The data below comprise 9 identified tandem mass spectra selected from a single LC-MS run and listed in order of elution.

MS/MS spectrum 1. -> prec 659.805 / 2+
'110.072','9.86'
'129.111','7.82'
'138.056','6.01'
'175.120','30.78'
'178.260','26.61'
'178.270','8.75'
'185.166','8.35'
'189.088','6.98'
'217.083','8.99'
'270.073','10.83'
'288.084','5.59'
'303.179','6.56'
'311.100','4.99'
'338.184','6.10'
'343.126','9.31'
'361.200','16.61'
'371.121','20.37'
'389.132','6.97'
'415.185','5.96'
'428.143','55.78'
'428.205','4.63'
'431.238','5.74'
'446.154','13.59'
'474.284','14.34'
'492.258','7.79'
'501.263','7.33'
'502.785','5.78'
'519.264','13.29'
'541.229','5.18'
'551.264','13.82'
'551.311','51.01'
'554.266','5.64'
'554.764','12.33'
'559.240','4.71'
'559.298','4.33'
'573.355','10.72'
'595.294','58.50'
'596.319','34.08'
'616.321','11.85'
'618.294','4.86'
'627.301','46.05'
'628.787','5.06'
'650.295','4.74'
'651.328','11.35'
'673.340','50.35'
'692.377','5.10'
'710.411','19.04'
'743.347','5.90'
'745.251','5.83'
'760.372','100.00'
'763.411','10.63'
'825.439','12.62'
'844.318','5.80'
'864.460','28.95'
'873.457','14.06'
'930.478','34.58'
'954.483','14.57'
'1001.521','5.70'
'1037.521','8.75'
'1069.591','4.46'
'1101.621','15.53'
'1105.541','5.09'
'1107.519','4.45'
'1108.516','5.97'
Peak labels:
- 175.120: y1
- 361.200: y2
- 474.284: y3
- 573.355: y4
- 710.411: y5
- 825.439: y6
- 954.483: y7
- 551.264: y8++
- 217.083: b2
- 745.251: b6
- 844.318: b7
- 1037.521: y8-CH4SO
- 519.264: y8-CH4SO++
- 189.088: a2
- 627.301: precursor-CH4SO++
- 650.295: precursor-H2O++
- 110.072: Imm-H
Possible peptides: {"SEM(ox)EDHVIWR via the M+1 peak": 0.99}

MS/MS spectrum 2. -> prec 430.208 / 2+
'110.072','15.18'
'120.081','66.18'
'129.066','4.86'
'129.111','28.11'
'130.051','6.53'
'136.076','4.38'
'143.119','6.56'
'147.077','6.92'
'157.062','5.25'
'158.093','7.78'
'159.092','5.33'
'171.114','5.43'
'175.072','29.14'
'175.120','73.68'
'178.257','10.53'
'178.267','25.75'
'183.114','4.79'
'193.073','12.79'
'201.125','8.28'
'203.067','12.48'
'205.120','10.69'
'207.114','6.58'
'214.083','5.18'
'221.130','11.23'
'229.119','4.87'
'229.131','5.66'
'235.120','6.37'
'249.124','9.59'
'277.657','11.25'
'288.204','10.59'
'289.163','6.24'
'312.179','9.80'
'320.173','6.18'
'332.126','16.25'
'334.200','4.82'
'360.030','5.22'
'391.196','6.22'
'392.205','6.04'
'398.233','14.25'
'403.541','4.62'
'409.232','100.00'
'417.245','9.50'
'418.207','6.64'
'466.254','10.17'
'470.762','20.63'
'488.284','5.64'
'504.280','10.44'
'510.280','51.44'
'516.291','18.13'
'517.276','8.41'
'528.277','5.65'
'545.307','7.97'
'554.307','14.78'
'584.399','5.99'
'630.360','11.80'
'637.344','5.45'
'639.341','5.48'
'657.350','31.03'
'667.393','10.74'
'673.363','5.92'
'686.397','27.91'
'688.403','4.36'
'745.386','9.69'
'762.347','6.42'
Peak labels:
- 175.120: y1
- 312.179: y2
- 409.232: y3
- 510.280: y4
- 657.350: y5
- 203.067: b2
- 158.093: y1-NH3
- 392.205: y3-NH3
- 639.341: y5-H2O
- 320.173: y5-H2O++
- 332.126: b3-H2O
- 175.072: a2
- 221.130: FT-CO internal
- 235.120: PH internal
- 249.124: FT internal
- 110.072: Imm-H
- 120.081: Imm-F
Possible peptides: {"DSFTPHR": 0.99}

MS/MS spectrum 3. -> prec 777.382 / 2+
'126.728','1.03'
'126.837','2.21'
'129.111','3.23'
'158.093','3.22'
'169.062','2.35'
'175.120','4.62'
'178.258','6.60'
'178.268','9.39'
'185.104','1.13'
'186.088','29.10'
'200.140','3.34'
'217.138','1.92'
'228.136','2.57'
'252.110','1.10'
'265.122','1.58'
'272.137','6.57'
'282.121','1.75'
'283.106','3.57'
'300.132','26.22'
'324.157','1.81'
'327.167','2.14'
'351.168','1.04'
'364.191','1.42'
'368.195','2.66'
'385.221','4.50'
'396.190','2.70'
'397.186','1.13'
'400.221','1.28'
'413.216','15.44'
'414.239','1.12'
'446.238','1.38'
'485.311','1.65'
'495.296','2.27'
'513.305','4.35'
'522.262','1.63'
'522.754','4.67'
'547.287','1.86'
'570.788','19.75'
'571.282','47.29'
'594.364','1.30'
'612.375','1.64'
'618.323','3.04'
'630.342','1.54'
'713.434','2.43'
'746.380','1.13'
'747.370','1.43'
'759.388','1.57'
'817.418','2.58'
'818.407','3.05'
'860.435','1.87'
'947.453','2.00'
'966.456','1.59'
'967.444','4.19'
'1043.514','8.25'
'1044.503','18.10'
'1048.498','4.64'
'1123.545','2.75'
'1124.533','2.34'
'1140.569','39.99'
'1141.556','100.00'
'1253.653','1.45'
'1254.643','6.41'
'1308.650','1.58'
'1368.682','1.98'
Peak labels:
- 175.120: y1
- 446.238: y4
- 547.287: y5
- 618.323: y6
- 747.370: y7
- 818.407: y8
- 947.453: y9
- 1044.503: y10
- 522.754: y10++
- 1141.556: y11
- 571.282: y11++
- 1254.643: y12
- 1368.682: y13
- 186.088: b2
- 300.132: b3
- 413.216: b4
- 1123.545: y11-H2O
- 1124.533: y11-NH3
- 169.062: b2-NH3
- 282.121: b3-H2O
- 283.106: b3-NH3
- 396.190: b4-NH3
- 158.093: a2
- 272.137: a3
- 385.221: a4
- 200.140: NL-CO internal
- 228.136: NL internal
- 324.157: PPE internal
Possible peptides: {"NANLPPEAQ(deam)ATGVDR": 0.95}

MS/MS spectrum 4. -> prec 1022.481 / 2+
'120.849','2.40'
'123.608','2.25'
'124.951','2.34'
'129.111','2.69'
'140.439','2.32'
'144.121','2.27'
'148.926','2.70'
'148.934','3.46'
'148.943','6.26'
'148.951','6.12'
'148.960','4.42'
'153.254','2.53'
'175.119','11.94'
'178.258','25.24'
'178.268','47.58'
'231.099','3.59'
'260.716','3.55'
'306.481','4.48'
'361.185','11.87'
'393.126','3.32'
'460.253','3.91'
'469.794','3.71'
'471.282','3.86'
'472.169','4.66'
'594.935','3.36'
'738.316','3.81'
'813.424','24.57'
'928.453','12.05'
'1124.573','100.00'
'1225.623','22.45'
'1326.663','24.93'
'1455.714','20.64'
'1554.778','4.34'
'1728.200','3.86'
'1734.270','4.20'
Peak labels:
- 175.119: y1
- 361.185: y3
- 460.253: y4
- 813.424: y8
- 928.453: y9
- 1124.573: y11
- 1225.623: y12
- 1326.663: y13
- 1455.714: y14
- 1554.778: y15
- 472.169: b5-H2O
- 231.099: TE internal
Possible peptides: {"GSDTEVETTPVN(deam)GPQAVADR": 0.99}

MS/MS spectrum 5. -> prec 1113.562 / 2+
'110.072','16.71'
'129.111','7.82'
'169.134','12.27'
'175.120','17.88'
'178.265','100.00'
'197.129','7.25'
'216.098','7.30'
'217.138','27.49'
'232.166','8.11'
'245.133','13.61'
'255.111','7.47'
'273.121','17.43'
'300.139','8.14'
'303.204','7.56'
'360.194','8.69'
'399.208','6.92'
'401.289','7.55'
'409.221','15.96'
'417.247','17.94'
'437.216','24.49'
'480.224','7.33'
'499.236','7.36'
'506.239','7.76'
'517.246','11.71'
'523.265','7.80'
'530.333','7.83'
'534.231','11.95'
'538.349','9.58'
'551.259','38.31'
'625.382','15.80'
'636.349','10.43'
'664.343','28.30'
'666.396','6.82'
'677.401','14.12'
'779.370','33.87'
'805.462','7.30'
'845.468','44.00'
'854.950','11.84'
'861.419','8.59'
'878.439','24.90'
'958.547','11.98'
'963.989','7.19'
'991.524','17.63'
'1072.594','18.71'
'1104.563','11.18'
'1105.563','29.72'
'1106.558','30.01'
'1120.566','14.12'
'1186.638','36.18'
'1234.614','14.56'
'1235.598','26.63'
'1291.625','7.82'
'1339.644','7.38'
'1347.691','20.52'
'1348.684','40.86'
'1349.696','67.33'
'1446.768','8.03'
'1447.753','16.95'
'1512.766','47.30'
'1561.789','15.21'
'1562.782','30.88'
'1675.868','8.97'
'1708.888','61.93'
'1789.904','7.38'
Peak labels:
- 175.120: y1
- 401.289: y3
- 538.349: y4
- 625.382: y5
- 845.468: y7
- 958.547: y8
- 1072.594: y9
- 1186.638: y10
- 1349.696: y11
- 1512.766: y12
- 1708.888: y14
- 854.950: y14++
- 245.133: b2
- 517.246: b5
- 499.236: b5-H2O
- 217.138: a2
- 1104.563: precursor-NH3++
- 255.111: GNT-H2O internal
- 273.121: GNT internal
- 360.194: PVY internal
- 110.072: Imm-H
Possible peptides: {"MIGNTPVYYNNIGYSHLLR via the M+1 peak": 0.90}

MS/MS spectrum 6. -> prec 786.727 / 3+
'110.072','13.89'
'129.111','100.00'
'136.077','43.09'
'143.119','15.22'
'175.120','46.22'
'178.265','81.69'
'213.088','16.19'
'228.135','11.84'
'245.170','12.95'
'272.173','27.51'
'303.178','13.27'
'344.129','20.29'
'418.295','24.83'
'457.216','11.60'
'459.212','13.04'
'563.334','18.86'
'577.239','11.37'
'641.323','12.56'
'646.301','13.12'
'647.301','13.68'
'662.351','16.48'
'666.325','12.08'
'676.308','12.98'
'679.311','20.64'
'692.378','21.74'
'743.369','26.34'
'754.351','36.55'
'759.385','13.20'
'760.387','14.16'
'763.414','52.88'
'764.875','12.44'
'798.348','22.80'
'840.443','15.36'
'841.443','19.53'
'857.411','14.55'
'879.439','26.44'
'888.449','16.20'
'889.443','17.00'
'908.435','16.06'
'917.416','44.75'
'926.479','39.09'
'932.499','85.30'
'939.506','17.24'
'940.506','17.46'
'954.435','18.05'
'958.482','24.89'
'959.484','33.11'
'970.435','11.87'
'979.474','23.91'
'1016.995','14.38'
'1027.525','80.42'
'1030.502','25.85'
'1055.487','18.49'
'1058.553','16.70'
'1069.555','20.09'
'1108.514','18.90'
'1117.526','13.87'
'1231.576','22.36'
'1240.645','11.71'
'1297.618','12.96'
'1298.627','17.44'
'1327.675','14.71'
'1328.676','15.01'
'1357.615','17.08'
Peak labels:
- 175.120: y1
- 563.334: y5
- 692.378: y6
- 763.414: y7
- 926.479: y8
- 1027.525: y9
- 1240.645: y11
- 1327.675: y12
- 754.351: b7
- 917.416: b8
- 459.212: b8++
- 1030.502: b9
- 1117.526: b10
- 1231.576: b11
- 979.474: y18-NH3++
- 136.077: Imm-Y
- 1328.676: y12 isotope
Possible peptides: {"REPEGGQYLSNVTYAEAAFVR via the M+1 peak": 0.99}

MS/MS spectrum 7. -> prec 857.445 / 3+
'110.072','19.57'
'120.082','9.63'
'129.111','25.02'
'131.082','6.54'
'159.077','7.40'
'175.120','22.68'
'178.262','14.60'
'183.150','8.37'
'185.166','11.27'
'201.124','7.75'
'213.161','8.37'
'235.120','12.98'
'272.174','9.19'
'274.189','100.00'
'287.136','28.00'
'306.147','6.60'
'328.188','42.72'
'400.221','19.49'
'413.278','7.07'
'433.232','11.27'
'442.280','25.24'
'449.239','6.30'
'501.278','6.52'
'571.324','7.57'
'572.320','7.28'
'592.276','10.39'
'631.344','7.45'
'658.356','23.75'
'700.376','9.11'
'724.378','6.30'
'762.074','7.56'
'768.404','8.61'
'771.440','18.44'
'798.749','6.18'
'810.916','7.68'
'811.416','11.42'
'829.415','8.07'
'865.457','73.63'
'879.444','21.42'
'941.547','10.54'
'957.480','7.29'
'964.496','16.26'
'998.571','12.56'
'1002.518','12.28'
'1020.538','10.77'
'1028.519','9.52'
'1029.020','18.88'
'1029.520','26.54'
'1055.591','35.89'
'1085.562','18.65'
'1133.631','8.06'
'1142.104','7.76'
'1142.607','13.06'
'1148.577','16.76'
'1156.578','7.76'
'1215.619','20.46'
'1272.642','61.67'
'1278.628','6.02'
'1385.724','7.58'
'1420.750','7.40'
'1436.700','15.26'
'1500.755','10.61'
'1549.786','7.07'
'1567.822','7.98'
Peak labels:
- 175.120: y1
- 274.189: y2
- 631.344: y5
- 768.404: y6
- 865.457: y7
- 433.232: y7++
- 1002.518: y8
- 1278.628: y10
- 1436.700: y12
- 1549.786: y13
- 810.916: y14++
- 879.444: y15++
- 964.496: y17++
- 1029.020: y18++
- 1085.562: y19++
- 1142.104: y20++
- 159.077: b2
- 287.136: b3
- 400.221: b4
- 1133.631: b11
- 1420.750: b14
- 1567.822: b15
- 1148.577: b21++
- 131.082: a2
- 201.124: IS internal
- 235.120: HP internal
- 592.276: PHIED internal
- 110.072: Imm-H
- 120.082: Imm-F
- 811.416: y14++ isotope
- 1029.520: y18++ isotope
- 1142.607: y20++ isotope
Possible peptides: {"SAQLLEGLHAISAEFHPHIEDVR via the M+1 peak": 0.99}

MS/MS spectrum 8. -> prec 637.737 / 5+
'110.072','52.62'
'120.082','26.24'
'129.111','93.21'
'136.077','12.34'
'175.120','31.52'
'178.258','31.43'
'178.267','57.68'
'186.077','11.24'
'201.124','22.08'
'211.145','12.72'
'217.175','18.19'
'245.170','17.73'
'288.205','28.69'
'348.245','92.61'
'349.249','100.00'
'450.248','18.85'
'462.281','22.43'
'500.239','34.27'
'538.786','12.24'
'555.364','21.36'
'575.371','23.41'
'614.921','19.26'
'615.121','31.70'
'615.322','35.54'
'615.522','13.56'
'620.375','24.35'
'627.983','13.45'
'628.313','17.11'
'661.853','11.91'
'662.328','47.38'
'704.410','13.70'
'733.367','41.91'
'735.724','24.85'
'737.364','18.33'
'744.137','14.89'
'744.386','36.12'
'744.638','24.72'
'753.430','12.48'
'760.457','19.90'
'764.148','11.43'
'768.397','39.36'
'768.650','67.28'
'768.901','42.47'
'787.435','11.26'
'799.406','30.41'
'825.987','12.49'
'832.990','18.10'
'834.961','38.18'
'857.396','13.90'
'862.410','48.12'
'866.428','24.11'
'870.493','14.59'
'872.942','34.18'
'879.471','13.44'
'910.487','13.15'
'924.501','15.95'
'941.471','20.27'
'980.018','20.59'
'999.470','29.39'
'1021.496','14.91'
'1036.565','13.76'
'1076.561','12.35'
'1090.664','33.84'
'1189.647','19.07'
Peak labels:
- 175.120: y1
- 450.248: y3
- 662.328: y5
- 733.367: y6
- 862.410: y7
- 999.470: y8
- 500.239: y8++
- 661.853: y11++
- 799.406: y14++
- 872.942: y15++
- 941.471: y16++
- 627.983: y16+++
- 735.724: y19+++
- 614.921: y27^5
- 211.145: b2
- 866.428: b8
- 1076.561: b10
- 538.786: b10++
- 1189.647: b11
- 980.018: b18++
- 1036.565: b19++
- 110.072: Imm-H
- 120.082: Imm-F
- 615.121: y27^5 isotope
- 615.322: y27^5 2nd isotope
- 615.522: y27^5 3rd isotope
- 628.313: y16+++ isotope
Possible peptides: {"IPSGTHLC(cam)IPLLHFSTSPLLHEAPDQFR via the M+1 peak": 0.99}

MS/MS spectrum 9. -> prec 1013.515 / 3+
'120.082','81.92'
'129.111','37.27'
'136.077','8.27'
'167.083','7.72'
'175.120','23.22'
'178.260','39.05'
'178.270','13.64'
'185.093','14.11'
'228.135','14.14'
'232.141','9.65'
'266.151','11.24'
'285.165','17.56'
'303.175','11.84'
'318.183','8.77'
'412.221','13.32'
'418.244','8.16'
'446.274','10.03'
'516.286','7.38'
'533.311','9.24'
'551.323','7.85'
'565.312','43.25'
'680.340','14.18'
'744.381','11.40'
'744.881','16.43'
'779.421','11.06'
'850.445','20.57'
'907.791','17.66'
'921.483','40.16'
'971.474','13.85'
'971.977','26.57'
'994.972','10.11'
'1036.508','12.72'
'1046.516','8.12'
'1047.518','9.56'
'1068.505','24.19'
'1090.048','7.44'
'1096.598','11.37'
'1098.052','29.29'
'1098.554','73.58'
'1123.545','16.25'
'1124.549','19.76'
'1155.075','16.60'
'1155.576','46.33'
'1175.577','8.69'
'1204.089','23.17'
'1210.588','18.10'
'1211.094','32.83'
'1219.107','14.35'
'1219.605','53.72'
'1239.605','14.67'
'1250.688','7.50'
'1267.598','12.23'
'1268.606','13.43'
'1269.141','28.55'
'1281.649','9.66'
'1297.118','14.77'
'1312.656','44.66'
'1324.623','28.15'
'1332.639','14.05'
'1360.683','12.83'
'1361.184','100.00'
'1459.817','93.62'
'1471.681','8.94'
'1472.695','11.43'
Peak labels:
- 175.120: y1
- 232.141: y2
- 418.244: y4
- 565.312: y5
- 680.340: y6
- 850.445: y8
- 921.483: y9
- 1036.508: y10
- 1123.545: y11
- 1267.598: y13
- 1324.623: y14
- 1471.681: y15
- 971.474: y19++
- 1098.052: y21++
- 1155.075: y22++
- 1219.107: y23++
- 1360.683: y26++
- 318.183: b3
- 1096.598: b10
- 412.221: PSVQ internal
- 120.082: Imm-F
- 136.077: Imm-Y
- 971.977: y19++ isotope
- 1098.554: y21++ isotope
- 1124.549: y11 isotope
- 1155.576: y22++ isotope
- 1219.605: y23++ isotope
- 1268.606: y13 isotope
- 1361.184: y26++ isotope
- 1472.695: y15 isotope
Possible peptides: {"LGFPSVQNPRPPLYFGGSSDAGIDFSVGR via the M+1 peak": 0.98}

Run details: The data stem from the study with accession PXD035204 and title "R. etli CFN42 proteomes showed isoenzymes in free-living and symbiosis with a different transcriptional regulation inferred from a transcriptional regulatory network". The sample material stems from Rhizobium etli CFN 42. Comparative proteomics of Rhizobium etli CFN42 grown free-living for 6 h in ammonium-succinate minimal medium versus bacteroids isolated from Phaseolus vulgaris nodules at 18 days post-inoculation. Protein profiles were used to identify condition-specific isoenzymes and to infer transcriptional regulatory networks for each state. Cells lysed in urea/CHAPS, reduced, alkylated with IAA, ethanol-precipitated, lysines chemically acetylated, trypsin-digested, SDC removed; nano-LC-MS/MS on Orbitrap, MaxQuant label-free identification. The sample: strain: CFN42; material: bacteroids from root nodules; setting: symbiosis with Phaseolus vulgaris; time: 18 days post-inoculation. Protease used: trypsin. Acquisition details: instrument LTQ, fragmentation HCD.